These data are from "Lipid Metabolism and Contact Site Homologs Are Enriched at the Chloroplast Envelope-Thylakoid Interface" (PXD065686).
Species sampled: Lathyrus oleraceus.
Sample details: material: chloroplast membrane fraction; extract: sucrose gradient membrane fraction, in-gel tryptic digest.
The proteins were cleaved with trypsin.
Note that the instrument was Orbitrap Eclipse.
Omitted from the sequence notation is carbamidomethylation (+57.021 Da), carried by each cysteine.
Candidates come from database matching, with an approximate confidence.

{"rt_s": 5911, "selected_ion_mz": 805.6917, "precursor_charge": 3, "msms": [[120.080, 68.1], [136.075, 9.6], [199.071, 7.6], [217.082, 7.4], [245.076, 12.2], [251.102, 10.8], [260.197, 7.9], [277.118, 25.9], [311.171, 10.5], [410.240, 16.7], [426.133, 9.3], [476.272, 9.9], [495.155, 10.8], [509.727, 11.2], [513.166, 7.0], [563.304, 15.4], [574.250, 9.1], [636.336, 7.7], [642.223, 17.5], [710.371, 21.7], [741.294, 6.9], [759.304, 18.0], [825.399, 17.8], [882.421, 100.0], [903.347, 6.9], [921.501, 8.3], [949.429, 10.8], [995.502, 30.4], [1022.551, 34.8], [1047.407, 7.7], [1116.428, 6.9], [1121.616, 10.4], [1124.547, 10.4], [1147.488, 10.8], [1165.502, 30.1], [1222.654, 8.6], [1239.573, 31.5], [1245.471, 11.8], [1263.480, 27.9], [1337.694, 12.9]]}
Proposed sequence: DYM(+15.99)SFVSGSSVDELGDFSSELK [confident, 99%]
Formula: C104H155N23O41S; Explained intensity: 63%; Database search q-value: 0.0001; Precursor neutral mass: 2414.053 Da; Residues whose order the peaks leave open: D1-M3, F5-V6, S7-G8, S9-V11, S19-E20, L21-K22
Fragment ions: 260.197 is y2, 476.272 is y4, 563.304 is y5, 710.371 is y6, 825.399 is y7, 882.421 is y8, 995.502 is y9, 1124.547 is y10, 1239.573 is y11, 426.133 is b3, 513.166 is b4, 759.304 is b6, 903.347 is b8, 495.155 is b4-H2O, 642.223 is b5-H2O, 741.294 is b6-H2O, 251.102 is a2, 199.071 is internal SE-H2O, 217.082 is internal SE, 245.076 is internal DE, 120.080 is immonium F, 136.075 is immonium Y